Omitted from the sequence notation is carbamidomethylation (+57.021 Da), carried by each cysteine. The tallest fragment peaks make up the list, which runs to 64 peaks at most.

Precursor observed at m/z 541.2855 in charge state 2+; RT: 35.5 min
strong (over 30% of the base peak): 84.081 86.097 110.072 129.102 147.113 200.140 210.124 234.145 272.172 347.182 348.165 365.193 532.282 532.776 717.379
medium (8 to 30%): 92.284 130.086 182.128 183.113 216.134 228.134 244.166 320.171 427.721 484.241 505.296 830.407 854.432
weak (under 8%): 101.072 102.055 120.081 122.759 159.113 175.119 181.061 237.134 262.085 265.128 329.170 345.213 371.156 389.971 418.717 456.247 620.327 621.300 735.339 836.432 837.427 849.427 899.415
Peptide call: QVHPDTGISK
Confidence in the match: 99%
Close rivals: none close
PTMs: none | Formula: C46H76N14O16 | Theoretical neutral mass: 1080.5564 Da | Explained intensity: 82% | Cleavages seen: 7 of 9 | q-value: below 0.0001 | Measured neutral mass: 1080.556 Da
Fragment annotation:
  717.38 y(7)+
  532.78 parent-NH3++
  110.07 imm. H
  234.15 y(2)+
  147.11 y(1)+
  200.14 a(2)+
  210.12 b(2)-H2O+
  365.19 b(3)+
  84.08 imm. K-NH3
  348.17 b(3)-NH3+
  532.28 parent-H2O++
  129.10 y(1)-H2O+
  86.10 imm. L/I
  347.18 b(3)-H2O+
  427.72 y(8)++
  854.43 y(8)+
  505.30 y(5)+
  130.09 y(1)-NH3+
  216.13 y(2)-H2O+
  830.41 b(8)-H2O+
  228.13 b(2)+
  484.24 internal-PDTGI
  418.72 y(8)-H2O++
  836.43 y(8)-H2O+
  620.33 y(6)+
  371.16 internal-PDTG
  735.34 b(7)+
  101.07 a(1)+
  237.13 internal-VH

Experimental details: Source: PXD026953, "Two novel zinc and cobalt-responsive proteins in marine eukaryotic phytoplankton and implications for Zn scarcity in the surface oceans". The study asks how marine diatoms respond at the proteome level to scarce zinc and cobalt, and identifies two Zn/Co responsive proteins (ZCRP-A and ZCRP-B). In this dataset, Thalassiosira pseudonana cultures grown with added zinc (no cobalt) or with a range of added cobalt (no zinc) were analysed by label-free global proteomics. Conditions of this sample: organism: Thalassiosira pseudonana; strain: CCMP1335; material: whole cells; treatment: zinc added (no cobalt); time: log phase; medium: EDTA-buffered trace metal seawater medium. Peptides were produced with trypsin as the protease. The mass spectrometer used for acquisition was Q Exactive.